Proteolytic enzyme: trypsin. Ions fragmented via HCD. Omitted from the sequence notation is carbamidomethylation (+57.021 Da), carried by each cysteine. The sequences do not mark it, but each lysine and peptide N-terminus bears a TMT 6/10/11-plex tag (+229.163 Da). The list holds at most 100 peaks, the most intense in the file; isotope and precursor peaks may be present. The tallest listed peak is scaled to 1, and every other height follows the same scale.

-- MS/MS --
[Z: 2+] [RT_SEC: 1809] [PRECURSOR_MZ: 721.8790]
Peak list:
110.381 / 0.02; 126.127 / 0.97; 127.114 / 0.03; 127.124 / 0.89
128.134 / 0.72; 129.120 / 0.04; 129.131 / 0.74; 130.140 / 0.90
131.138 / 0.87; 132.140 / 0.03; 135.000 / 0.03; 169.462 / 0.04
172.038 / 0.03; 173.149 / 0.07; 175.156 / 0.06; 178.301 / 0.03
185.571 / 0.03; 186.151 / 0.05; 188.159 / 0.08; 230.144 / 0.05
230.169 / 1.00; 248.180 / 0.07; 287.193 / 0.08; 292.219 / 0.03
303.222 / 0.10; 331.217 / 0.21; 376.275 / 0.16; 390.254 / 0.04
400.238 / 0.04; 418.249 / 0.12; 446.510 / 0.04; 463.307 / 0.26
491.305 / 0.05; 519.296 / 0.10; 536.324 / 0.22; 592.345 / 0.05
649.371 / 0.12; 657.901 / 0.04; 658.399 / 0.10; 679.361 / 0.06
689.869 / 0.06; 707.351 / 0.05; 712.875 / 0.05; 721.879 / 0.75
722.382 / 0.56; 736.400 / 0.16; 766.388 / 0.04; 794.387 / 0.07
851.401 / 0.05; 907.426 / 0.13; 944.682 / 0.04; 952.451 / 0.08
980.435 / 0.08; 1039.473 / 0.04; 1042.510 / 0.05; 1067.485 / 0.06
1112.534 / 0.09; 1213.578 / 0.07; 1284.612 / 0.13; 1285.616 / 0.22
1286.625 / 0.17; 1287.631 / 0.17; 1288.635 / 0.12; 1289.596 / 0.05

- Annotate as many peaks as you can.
  tag reporter (126.127) | tag reporter (127.124) | tag reporter (128.134) | tag reporter (129.131) | tag reporter (130.140) | tag reporter (131.138) | tag reporter isotope (132.140) | tag ion (230.169) | y1 (376.275) | y2 (463.307) | y3 (592.345) | y4 (649.371) | a4 (679.361) | b4 (707.351) | parent-18(2+) (712.875) | parent(2+) (721.879) | parent(2+) isotope (722.382) | y5 (736.400) | a5 (766.388) | b5 (794.387) | b6 (851.401) | a7 (952.451) | b7 (980.435) | b8 (1067.485)

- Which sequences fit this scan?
  DNTFSGESK
Reliability: very strong

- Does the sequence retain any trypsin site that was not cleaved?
  None.